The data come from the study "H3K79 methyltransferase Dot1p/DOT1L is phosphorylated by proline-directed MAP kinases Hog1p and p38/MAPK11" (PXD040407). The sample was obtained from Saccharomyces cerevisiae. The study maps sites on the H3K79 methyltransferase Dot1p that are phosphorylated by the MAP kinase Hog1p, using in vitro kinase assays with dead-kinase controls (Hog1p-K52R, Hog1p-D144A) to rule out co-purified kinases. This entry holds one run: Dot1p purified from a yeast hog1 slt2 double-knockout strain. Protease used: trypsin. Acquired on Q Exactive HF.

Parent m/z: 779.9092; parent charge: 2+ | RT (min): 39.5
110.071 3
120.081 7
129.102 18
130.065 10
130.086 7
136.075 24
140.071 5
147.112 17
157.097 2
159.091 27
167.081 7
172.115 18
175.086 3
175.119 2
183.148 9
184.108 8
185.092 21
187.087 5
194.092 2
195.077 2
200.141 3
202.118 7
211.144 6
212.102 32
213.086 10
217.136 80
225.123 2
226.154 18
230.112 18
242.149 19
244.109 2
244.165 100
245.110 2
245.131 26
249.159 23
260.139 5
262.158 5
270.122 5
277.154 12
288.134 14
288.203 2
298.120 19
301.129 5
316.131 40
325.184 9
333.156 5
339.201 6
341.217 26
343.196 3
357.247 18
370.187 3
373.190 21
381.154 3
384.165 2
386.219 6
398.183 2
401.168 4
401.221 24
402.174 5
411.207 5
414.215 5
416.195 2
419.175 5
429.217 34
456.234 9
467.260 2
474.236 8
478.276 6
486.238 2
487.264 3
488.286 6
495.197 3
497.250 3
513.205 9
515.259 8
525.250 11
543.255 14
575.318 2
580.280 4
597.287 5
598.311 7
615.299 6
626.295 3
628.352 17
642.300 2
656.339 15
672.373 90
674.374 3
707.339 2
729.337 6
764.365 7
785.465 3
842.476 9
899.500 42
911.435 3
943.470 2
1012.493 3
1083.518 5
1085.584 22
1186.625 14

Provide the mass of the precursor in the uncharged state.
1557.804 Da, obtained as 2 × (m/z − 1.00728).

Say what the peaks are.
147.112 y1 +K
244.165 y2 +P
357.247 y3 +L
488.286 y4 +M
575.318 y5 +S
672.373 y6 +P
842.476 y8 +GI
899.500 y9 +G
1085.584 y10 +W
1186.625 y11 +T
245.131 b2 +ML
373.190 b3 +Q
474.236 b4 +T
129.102 y1-H2O
130.086 y1-NH3
226.154 y2-H2O
642.300 b5-H2O
217.136 a2
157.097 internal PS-CO
167.081 internal PS-H2O
183.148 internal IP-CO
185.092 internal PS
202.118 internal QT-CO
211.144 internal IP
212.102 internal QT-H2O
230.112 internal QT
242.149 internal LQ
244.109 internal WG
260.139 internal TW-CO
270.122 internal TW-H2O
288.134 internal TW
298.120 internal PSM-H2O
301.129 internal WGG
316.131 internal PSM
325.184 internal GGIP
343.196 internal LQT
402.174 internal TWGG
414.215 internal WGGI
429.217 internal IPSM
159.091 immonium W

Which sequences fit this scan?
  MLQTWGGIPSMLPK (confidence 99%)

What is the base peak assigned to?
Peak m/z 244.165 -> y2: the last 2 residues (PK), charge 1+.

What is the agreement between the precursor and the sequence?
By calculation the m/z is 779.9096, which means an error of -0.6 ppm.